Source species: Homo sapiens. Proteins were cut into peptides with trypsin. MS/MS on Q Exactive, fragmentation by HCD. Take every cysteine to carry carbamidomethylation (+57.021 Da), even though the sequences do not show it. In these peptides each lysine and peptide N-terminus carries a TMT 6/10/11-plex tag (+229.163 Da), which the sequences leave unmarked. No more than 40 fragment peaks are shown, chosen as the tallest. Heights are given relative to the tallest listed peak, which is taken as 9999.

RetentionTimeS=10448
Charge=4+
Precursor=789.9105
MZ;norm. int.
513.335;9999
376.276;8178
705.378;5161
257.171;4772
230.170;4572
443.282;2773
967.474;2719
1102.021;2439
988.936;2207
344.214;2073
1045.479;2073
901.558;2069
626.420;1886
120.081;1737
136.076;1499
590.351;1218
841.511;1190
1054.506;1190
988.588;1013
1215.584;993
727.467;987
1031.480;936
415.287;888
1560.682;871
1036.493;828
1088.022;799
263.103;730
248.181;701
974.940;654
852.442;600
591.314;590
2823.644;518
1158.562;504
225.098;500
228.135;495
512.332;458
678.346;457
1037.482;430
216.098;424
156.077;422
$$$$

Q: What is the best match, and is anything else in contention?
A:
1) NVFDFDSYNNDMREILINTLHK - very high, 99%

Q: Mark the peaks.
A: 120.081 (Imm-F), 136.076 (Imm-Y), 216.098 (int. NT), 228.135 (int. IN), 230.170 (whole tag), 257.171 (y2^2), 263.103 (int. FD), 344.214 (b1), 376.276 (y1), 415.287 (a2), 443.282 (b2), 513.335 (y2), 590.351 (b3), 626.420 (y3), 705.378 (b4), 727.467 (y4), 841.511 (y5), 852.442 (b5), 967.474 (b6), 988.936 (b14^2), 1036.493 (b7-H2O), 1037.482 (b7-NH3), 1045.479 (b15^2), 1054.506 (b7), 1102.021 (b16^2), 1158.562 (b17^2), 1215.584 (b18^2), 1560.682 (b11)

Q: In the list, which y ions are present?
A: y1, y2, y3, y4 and y5.

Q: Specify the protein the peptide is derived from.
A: von Willebrand factor A domain-containing protein 8 (VWA8, A3KMH1), residues 1001 to 1022.